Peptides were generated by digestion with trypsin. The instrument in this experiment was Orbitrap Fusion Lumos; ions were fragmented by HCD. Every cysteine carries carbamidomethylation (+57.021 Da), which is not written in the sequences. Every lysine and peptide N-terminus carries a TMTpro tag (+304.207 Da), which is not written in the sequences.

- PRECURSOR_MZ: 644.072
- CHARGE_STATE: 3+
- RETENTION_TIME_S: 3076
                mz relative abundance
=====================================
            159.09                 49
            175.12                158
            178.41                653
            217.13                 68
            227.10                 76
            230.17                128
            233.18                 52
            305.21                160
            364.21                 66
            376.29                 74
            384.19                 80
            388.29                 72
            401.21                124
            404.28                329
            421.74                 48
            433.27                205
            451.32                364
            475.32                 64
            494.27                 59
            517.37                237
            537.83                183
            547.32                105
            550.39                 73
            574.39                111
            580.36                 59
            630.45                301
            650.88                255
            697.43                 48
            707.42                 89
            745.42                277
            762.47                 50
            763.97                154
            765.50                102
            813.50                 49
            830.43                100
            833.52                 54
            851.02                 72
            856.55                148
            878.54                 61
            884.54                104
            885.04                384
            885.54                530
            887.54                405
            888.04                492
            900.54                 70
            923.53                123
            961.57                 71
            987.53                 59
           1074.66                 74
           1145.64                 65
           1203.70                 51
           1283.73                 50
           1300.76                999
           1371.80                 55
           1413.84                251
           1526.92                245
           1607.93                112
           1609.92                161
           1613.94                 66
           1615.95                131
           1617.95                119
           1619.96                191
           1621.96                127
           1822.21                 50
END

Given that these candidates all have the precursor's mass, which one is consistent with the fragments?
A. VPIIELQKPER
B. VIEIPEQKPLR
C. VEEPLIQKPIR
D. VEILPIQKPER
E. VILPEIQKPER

The answer is E.

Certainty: 0.99
Ion assignments: y1 at 175.12, intact tag at 305.21, a1 at 376.29, y3-NH3 at 384.19, y3 at 401.21, b1 at 404.28, b2 at 517.37, y6++ at 537.83, b3 at 630.45, y8++ at 650.88, y9++ at 707.42, y10++ at 763.97, b8++ at 765.50, y4 at 833.52, b5 at 856.55, b10++ at 878.54, internal PEIQK at 900.54, y5 at 961.57, y6 at 1074.66, y7 at 1203.70, y8-NH3 at 1283.73, y8 at 1300.76, y9 at 1413.84, y10 at 1526.92